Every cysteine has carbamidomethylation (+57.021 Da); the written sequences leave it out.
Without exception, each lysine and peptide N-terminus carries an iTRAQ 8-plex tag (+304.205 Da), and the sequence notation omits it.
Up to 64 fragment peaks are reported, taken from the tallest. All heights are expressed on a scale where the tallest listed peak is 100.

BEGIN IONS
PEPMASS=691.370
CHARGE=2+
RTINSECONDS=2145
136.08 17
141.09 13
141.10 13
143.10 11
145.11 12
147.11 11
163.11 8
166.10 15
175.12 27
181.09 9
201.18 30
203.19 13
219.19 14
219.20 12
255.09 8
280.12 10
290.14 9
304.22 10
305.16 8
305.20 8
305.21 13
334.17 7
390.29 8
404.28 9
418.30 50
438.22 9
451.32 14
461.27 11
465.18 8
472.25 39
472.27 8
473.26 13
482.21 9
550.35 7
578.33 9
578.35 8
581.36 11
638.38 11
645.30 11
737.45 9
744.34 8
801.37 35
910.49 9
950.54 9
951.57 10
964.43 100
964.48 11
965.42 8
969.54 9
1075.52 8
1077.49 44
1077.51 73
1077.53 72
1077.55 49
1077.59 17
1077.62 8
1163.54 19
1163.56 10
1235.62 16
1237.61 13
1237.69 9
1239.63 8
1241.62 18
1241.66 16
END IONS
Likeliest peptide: LYGVYCFR (prob. 0.99)
Modified residues: only the fixed ones
Molecular formula: C58[13C]7H96N15[15N]O15S
Matched intensity: 28%
Backbone bonds with an ion: 6 of 7
From protein: Hyaluronan and proteoglycan link protein 1 (HAPLN4, A0ABI7XVE4)
Protein positions: 367-374
Species: Felis catus
Explained peaks:
* 175.12 = y1
* 482.21 = y3
* 744.34 = y5
* 801.37 = y6
* 964.43 = y7
* 418.30 = b1
* 581.36 = b2
* 638.38 = b3
* 737.45 = b4
* 305.16 = y2-NH3
* 465.18 = y3-NH3
* 136.08 = imm. Y
* 305.21 = cleaved tag

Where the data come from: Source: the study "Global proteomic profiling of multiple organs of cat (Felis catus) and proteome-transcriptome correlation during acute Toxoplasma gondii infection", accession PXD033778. Sample organism: Felis catus. Sample conditions: time: 7 days post-infection. Digestion was done with trypsin. Spectra were acquired on TripleTOF 5600.